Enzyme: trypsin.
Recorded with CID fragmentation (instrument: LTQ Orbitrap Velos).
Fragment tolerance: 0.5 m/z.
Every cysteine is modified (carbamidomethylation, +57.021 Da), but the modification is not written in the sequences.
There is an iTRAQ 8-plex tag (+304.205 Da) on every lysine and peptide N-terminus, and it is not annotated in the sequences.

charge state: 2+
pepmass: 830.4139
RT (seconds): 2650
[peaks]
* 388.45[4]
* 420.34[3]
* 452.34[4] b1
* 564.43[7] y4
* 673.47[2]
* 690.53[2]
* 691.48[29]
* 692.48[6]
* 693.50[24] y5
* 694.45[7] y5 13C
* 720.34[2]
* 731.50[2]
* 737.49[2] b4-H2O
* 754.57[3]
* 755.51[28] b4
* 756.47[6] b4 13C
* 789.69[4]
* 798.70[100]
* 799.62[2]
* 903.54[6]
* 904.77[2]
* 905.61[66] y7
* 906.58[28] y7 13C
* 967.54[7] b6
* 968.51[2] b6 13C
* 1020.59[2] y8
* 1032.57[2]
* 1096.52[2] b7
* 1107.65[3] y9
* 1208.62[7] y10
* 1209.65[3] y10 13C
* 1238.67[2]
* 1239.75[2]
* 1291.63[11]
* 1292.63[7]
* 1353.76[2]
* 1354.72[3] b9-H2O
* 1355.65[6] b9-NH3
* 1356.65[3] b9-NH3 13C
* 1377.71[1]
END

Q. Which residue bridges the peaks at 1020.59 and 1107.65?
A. gap=87.06; residue=serine (S); residue mass=87.03

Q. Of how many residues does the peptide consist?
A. 11 amino acid residues.

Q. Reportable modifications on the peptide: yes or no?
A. Yes, the following: oxidation on M1.

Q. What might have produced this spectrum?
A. M[Oxidation]TSDPDEYLLR (very high, 99%)

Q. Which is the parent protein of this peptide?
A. Zinc finger CCCH-type antiviral protein 1 (Zc3hav1, Q8K3Y6, Rattus norvegicus), residues 563 to 573.

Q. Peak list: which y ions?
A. y4, y5, y7, y8, y9 and y10.